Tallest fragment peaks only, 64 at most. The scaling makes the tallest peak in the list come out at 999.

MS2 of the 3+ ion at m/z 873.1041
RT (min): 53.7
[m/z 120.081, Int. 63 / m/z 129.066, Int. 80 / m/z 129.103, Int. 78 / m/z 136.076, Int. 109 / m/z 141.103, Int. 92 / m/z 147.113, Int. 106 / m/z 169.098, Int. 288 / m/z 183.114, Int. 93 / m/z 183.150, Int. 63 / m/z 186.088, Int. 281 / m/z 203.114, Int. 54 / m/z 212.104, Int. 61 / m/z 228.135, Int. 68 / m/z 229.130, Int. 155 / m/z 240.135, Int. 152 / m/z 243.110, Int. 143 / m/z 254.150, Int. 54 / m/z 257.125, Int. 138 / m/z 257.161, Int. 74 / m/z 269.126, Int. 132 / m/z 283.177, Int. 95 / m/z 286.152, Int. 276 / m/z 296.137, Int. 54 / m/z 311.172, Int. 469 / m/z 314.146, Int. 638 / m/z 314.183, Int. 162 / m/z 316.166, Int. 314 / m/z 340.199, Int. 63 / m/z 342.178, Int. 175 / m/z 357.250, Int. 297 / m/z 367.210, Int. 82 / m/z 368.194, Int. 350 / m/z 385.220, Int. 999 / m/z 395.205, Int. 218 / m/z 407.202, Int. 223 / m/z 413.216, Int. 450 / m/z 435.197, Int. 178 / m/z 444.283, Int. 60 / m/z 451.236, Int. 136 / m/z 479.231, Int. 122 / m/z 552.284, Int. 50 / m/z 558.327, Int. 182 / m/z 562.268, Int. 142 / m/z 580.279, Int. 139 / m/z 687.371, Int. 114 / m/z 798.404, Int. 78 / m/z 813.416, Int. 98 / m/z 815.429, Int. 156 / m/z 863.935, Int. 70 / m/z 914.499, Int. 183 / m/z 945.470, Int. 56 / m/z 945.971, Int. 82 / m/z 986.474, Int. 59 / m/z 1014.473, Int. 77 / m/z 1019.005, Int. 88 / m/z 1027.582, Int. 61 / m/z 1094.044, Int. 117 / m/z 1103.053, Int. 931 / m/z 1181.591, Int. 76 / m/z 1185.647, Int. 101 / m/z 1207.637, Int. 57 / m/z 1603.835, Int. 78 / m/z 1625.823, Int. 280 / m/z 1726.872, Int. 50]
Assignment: unidentified
Observed mass: 2616.290 Da

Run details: Species sampled: Homo sapiens. Conditions of this sample: strain: Huh7; material: cells; extract: Flag immunoprecipitate, in-gel trypsin digest. Digestion was done with trypsin. Instrument: Q Exactive HF-X, HCD.